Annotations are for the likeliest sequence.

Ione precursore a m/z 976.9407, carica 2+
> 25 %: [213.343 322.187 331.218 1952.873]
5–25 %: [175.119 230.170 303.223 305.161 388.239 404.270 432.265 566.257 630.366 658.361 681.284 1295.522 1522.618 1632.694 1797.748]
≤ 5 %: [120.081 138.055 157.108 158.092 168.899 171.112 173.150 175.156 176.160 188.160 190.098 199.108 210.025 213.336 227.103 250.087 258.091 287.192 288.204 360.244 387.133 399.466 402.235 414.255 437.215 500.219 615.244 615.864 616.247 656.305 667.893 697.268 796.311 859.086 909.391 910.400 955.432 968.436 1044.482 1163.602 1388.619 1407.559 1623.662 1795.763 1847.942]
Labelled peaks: y_1 +R 175.119 | y_2 +F 322.187 | y_3 +D 437.215 | y_4 +E 566.257 | y_5 +D 681.284 | y_6 +D 796.311 | y_7 +L 909.391 | y_10 +PC(+57.02)E 1295.522 | b_1 +(+229.16)-T 331.218 | b_2 +T 432.265 | b_4 +PE 658.361 | b_7 +PC(+57.02)E 1044.482 | y_1-H2O 157.108 | y_1-NH3 158.092 | y_2-NH3 305.161 | b_2-H2O 414.255 | a_1 303.223 | a_2 404.270 | a_4 630.366 | prec-NH3++ 968.436 | prec 1952.873 | internal-TP-CO 171.112 | internal-TP 199.108 | internal-PE 227.103 | internal-PC(+57.02) 258.091 | internal-EPC(+57.02) 387.133 | internal-PC(+57.02)EL 500.219 | internal-PC(+57.02)ELD 615.244 | imm(F) 120.081 | whole tag 230.170 | y_7 isotope 910.400
Possible sequences:
1. (+229.16)-TTPEPC(+57.02)ELDDEDFR [firm, 99%]
Precursor error: -0.2 ppm | Matched intensity: 75% | Backbone bonds with an ion: 10 of 13 | Protein: Monocyte differentiation antigen CD14 (CD14, P08571) | Residues: 20-33 | Species: Homo sapiens | Termini: one end was not made by the enzyme | Residues the ladder does not order: P3-E4, P5-E7

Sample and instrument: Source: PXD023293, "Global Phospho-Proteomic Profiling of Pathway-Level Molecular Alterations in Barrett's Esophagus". Sample origin: Homo sapiens. Experimental condition: material: esophageal biopsy; multiplexed: Barrett's esophagus, paired adjacent normal and non-Barrett's control biopsies. Enzyme used for proteolysis: trypsin. Measurements were performed with Q Exactive HF-X as the instrument. The software merged each recognised isotope cluster into one peak at charge 1.